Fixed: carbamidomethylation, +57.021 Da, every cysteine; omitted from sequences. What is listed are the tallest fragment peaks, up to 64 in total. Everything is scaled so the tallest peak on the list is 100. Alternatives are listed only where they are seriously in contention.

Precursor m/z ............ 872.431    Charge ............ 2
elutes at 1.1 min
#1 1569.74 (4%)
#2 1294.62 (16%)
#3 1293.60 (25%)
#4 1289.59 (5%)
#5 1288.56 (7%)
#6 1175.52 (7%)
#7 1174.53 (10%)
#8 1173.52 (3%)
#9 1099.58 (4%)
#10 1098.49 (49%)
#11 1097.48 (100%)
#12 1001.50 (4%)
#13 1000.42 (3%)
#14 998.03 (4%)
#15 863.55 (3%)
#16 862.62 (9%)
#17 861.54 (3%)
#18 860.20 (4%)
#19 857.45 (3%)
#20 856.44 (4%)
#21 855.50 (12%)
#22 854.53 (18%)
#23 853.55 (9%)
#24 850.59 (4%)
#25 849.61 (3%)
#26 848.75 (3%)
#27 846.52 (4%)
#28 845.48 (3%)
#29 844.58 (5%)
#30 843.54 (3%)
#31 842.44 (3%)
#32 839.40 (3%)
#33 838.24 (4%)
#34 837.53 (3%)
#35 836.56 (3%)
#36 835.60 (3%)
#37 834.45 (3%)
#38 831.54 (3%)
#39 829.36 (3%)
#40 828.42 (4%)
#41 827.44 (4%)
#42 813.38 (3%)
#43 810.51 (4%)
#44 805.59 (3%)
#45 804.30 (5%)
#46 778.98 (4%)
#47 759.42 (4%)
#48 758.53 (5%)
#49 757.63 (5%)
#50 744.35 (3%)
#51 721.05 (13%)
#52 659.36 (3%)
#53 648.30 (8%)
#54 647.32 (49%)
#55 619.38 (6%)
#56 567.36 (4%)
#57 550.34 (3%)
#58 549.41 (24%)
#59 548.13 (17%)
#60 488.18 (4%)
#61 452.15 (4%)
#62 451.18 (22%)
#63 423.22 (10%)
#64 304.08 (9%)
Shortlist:
1. (+26)-GGYFPVPPVDSAQDIR [0.90]
Calculated mass: 1742.8628 Da | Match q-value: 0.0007 | Residues whose order the peaks leave open: G1-Y3, P8-V9, D10-I15
Explained peaks: {"304.08": "b3+", "423.22": "a4+", "451.18": "b4+", "548.13": "b5+", "549.41": "y10++", "619.38": "a6+", "647.32": "b6+ or y12++", "721.05": "y13++", "744.35": "b7+", "804.30": "y7+", "813.38": "a8+", "1000.42": "y9+", "1097.48": "y10+", "1098.49": "y10+ 13C", "1293.60": "y12+", "1294.62": "y12+ 13C", "1569.74": "b15+"}

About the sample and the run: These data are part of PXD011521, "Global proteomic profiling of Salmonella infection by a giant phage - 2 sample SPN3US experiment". Proteins were cut into peptides with trypsin. Acquisition instrument: LTQ Orbitrap Velos. Fragments were measured at unit resolution, so match them within 0.5 m/z.